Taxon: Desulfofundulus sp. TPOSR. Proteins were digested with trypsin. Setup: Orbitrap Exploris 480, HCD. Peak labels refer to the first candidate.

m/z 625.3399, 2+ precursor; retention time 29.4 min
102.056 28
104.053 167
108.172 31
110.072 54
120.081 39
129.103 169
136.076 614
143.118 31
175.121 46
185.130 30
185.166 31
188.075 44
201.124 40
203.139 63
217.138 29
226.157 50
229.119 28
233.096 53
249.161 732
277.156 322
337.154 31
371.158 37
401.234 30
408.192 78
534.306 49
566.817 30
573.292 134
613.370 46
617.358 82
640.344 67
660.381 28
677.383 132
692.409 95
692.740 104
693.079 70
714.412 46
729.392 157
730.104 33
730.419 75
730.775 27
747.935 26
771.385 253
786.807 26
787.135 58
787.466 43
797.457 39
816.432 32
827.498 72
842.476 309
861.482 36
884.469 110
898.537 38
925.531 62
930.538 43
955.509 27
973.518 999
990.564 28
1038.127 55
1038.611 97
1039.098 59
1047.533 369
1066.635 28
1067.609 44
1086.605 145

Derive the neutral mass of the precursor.
1248.665 Da, which is the difference m/z − 1.00728 multiplied by 2.

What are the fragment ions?
ion	m/z
y2	203.139
y6	573.292
y7	729.392
y8	842.476
y9	973.518
y10	1086.605
b2	277.156
b3	408.192
b5	677.383
b9	1047.533
y2-18	185.130
y9-18	955.509
a2	249.161
int(DL-28)	201.124
int(DL)	229.119
int(PGTD)	371.158
int(MIR)	401.234
Imm-M	104.053
Imm-Y	136.076

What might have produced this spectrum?
YLMIRPGTDLA (0.99)

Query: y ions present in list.
y2, y6, y7, y8, y9 and y10.